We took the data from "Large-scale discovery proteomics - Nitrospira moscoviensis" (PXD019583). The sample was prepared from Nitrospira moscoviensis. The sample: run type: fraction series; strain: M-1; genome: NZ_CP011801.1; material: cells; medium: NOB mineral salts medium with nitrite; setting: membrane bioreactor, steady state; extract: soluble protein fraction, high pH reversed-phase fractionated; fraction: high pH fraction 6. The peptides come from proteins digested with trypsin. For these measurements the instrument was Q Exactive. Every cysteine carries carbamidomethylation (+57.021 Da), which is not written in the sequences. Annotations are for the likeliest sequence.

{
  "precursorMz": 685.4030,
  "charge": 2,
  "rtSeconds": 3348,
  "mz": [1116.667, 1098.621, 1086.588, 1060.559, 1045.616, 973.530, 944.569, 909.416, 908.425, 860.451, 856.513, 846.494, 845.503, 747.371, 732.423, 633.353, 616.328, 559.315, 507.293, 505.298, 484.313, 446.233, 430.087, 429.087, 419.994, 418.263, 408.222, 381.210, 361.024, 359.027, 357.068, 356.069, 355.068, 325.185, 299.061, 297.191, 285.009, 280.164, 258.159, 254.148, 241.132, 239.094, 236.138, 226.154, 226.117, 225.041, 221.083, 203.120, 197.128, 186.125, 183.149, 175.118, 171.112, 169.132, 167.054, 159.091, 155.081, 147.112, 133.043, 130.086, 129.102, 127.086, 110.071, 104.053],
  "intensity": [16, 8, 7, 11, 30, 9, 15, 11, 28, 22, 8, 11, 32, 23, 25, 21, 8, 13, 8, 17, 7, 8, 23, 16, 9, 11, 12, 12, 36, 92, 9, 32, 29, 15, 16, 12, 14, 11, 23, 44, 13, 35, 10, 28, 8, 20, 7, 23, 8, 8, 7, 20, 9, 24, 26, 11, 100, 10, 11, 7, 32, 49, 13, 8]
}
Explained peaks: a2 127.086 | y1-H2O 129.102 | y1-NH3 130.086 | y1 147.112 | b2 155.081 | a3 226.154 | b3-H2O 236.138 | b3 254.148 | a4 297.191 | b4 325.185 | b5-H2O 408.222 | y4 418.263 | y5 505.298 | b6-H2O 507.293 | y6-NH3 616.328 | y6 633.353 | y7 732.423 | y8 845.503 | y9 944.569 | y10 1045.616 | y11 1116.667
Leading candidate: GPVATVLVQSGTLK
Assignment confidence: 99%
Modifications: none
Calculated monoisotopic mass: 1368.7977 Da
Mass error: -4.5 ppm
Matched intensity: 41%
Backbone bonds with an ion: 10 of 13
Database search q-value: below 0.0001
Protein match: Translation initiation factor IF-2 (infB, A0A0K2GJQ7)
Residues: 527-540
Organism: Nitrospira moscoviensis